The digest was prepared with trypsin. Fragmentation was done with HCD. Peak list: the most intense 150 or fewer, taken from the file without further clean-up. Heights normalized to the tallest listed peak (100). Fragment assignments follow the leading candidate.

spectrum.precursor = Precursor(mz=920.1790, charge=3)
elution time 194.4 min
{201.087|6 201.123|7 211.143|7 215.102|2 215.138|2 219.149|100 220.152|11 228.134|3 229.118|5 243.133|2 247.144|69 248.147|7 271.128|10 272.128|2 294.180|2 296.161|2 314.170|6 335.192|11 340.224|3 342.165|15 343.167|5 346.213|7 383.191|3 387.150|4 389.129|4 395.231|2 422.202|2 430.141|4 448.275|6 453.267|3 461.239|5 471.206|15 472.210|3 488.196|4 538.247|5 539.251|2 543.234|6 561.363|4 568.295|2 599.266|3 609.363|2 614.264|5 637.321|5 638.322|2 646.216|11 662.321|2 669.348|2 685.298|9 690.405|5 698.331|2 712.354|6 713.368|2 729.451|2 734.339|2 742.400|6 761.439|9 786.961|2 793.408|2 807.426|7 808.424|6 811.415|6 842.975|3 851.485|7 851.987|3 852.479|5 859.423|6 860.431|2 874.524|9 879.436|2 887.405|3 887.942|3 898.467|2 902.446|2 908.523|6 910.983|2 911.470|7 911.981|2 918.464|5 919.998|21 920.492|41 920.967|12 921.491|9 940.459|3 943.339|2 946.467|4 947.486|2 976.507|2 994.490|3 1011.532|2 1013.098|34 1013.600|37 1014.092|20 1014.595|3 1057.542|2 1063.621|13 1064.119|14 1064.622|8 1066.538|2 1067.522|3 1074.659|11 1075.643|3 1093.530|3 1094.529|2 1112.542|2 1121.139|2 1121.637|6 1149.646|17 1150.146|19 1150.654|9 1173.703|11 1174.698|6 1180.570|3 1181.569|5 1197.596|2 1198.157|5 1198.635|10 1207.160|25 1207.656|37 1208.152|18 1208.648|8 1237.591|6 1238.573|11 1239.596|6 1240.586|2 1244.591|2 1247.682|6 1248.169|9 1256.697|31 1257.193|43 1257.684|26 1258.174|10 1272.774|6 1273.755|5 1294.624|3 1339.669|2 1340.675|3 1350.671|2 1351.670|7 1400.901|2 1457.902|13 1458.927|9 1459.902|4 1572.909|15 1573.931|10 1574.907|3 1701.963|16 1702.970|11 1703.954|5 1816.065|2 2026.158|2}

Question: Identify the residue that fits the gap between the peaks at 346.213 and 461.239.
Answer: Gap: 115.026 | Match: aspartate (D) | Residue mass: 115.027

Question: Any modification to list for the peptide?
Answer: Yes, this peptide carries deamidation on N12.

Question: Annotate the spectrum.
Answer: 335.192 [y3] | 448.275 [y4] | 561.363 [y5] | 690.405 [y6] | 761.439 [y7] | 874.524 [y8] | 1173.703 [y11] | 1272.774 [y12] | 1457.902 [y14] | 729.451 [y14++] | 1572.909 [y15] | 786.961 [y15++] | 1701.963 [y16] | 851.485 [y16++] | 1013.098 [y19++] | 1063.621 [y20++] | 1121.139 [y21++] | 1149.646 [y22++] | 1207.160 [y23++] | 1256.697 [y24++] | 247.144 [b2] | 346.213 [b3] | 461.239 [b4] | 734.339 [b7] | 1057.542 [b10] | 793.408 [b15++] | 842.975 [y16-NH3++] | 1198.157 [y23-H2O++] | 1198.635 [y23-NH3++] | 1248.169 [y24-NH3++] | 1247.682 [b24-NH3++] | 219.149 [a2] | 201.087 [int AE] | 201.123 [int SI] | 211.143 [int PL] | 215.102 [int VD] | 215.138 [int IE-CO] | 243.133 [int IE] | 314.170 [int VVD] | 387.150 [int VDGD] | 389.129 [int DGDT] | 568.295 [int PLIEN(+0.98)] | 220.152 [a2 isotope] | 248.147 [b2 isotope] | 851.987 [y16++ isotope] | 1013.600 [y19++ isotope] | 1064.119 [y20++ isotope] | 1064.622 [y20++ 2nd isotope] | 1121.637 [y21++ isotope] | 1150.146 [y22++ isotope] | 1150.654 [y22++ 2nd isotope] | 1174.698 [y11 isotope] | 1207.656 [y23++ isotope] | 1208.152 [y23++ 2nd isotope] | 1208.648 [y23++ 3rd isotope] | 1257.193 [y24++ isotope] | 1257.684 [y24++ 2nd isotope] | 1702.970 [y16 isotope]

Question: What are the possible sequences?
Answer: FVVDGDTPLIEN(+0.98)GKVVSIIAELLSTK 99%